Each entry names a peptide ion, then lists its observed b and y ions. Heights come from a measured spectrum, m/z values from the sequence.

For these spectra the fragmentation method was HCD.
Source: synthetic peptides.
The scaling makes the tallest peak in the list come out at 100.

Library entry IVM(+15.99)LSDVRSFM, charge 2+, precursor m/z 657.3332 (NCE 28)
• 150.06;14 [y1]
• 213.16;54 [b2]
• 297.13;3 [y2]
• 360.20;99 [b3]
• 384.16;2 [y3]
• 473.28;10 [b4]
• 509.27;5 [b9++]
• 540.26;17 [y4]
• 551.26;53 [y9++]
• 560.31;6 [b5]
• 582.81;2 [b10++]
• 600.79;28 [y10++]
• 639.33;42 [y5]
• 675.34;3 [b6]
• 754.36;31 [y6]
• 841.39;99 [y7]
• 930.51;4 [b8]
• 954.47;100 [y8]
• 1017.54;5 [b9]
• 1101.51;85 [y9]
• 1164.61;3 [b10]
• 1200.58;6 [y10]

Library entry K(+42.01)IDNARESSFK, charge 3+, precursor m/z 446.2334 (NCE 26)
• 147.11;8 [y1]
• 284.20;5 [b2]
• 294.18;2 [y2]
• 399.22;2 [b3]
• 412.72;2 [y7++]
• 435.23;1 [b7++]
• 468.25;2 [y4]
• 469.74;16 [y8++]
• 478.74;2 [b8++]
• 522.26;2 [b9++]
• 527.25;100 [y9++]
• 583.79;52 [y10++]
• 584.30;25 [b5]
• 597.29;1 [y5]
• 1043.51;3 [b9]

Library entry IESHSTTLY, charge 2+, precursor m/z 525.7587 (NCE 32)
• 182.08;100 [y1]
• 243.13;4 [b2]
• 295.17;14 [y2]
• 467.22;9 [b4]
• 554.26;11 [b5]
• 655.30;7 [b6]
• 756.35;34 [b7]
• 808.38;2 [y7]
• 869.44;13 [b8]
• 937.43;3 [y8]

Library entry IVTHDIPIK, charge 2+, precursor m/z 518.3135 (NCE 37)
• 147.11;72 [y1]
• 213.16;37 [b2]
• 260.20;15 [y2]
• 283.65;3 [b5++]
• 314.21;3 [b3]
• 357.25;100 [y3]
• 361.71;44 [y6++]
• 388.72;3 [b7++]
• 412.24;38 [y7++]
• 451.27;5 [b4]
• 461.77;11 [y8++]
• 470.33;33 [y4]
• 566.29;70 [b5]
• 585.36;24 [y5]
• 679.38;39 [b6]
• 722.42;15 [y6]
• 776.43;5 [b7]
• 823.47;33 [y7]
• 922.54;6 [y8]

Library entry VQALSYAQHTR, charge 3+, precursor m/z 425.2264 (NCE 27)
• 175.12;9 [y1]
• 207.12;5 [y3++]
• 228.13;51 [b2]
• 276.17;20 [y2]
• 299.17;10 [b3]
• 306.66;12 [y5++]
• 388.20;30 [y6++]
• 413.23;34 [y3]
• 431.71;90 [y7++]
• 488.25;35 [y8++]
• 523.77;69 [y9++]
• 541.28;41 [y4]
• 587.80;9 [y10++]
• 612.32;74 [y5]
• 775.38;39 [y6]
• 862.42;100 [y7]
• 975.50;11 [y8]
• 1046.54;1 [y9]

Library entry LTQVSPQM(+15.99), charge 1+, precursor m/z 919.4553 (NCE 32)
• 166.05;3 [y1]
• 215.14;4 [b2]
• 294.11;9 [y2]
• 343.20;12 [b3]
• 391.16;100 [y3]
• 442.27;4 [b4]
• 478.20;29 [y4]
• 529.30;2 [b5]

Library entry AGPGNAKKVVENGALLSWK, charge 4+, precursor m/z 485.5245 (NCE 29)
• 129.07;25 [b2]
• 147.11;41 [y1]
• 226.12;10 [b3]
• 267.16;10 [y4++]
• 283.14;3 [b4]
• 323.70;10 [y5++]
• 333.19;22 [y2]
• 408.22;8 [b13+++]
• 412.24;2 [b9++]
• 420.22;66 [y3]
• 533.31;85 [y4]
• 571.99;8 [y16+++]
• 583.32;25 [b12++]
• 598.33;15 [b18+++]
• 604.34;100 [y17+++]
• 608.34;5 [y11++]
• 611.83;25 [b13++]
• 623.35;76 [y18+++]
• 646.39;53 [y5]
• 703.89;10 [b15++]
• 717.43;8 [y6]
• 774.45;14 [y7]
• 857.49;7 [y16++]
• 888.49;7 [y8]
• 922.55;3 [b10]
• 1017.54;5 [y9]

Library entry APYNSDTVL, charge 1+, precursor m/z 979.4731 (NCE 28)
• 169.10;29 [b2]
• 231.17;2 [y2]
• 332.16;28 [b3]
• 332.22;2 [y3]
• 446.20;75 [b4]
• 447.24;2 [y4]
• 533.24;46 [b5]
• 648.26;100 [b6]
• 749.31;77 [b7]
• 811.38;4 [y7]
• 848.38;89 [b8]
• 908.44;26 [y8]

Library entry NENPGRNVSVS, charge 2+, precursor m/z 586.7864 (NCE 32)
• 106.05;5 [y1]
• 205.12;11 [y2]
• 244.09;73 [b2]
• 358.14;19 [b3]
• 391.68;5 [b7++]
• 718.38;9 [y7]
• 782.35;11 [b7]
• 815.44;100 [y8]
• 881.42;16 [b8]
• 929.48;42 [y9]
• 968.45;36 [b9]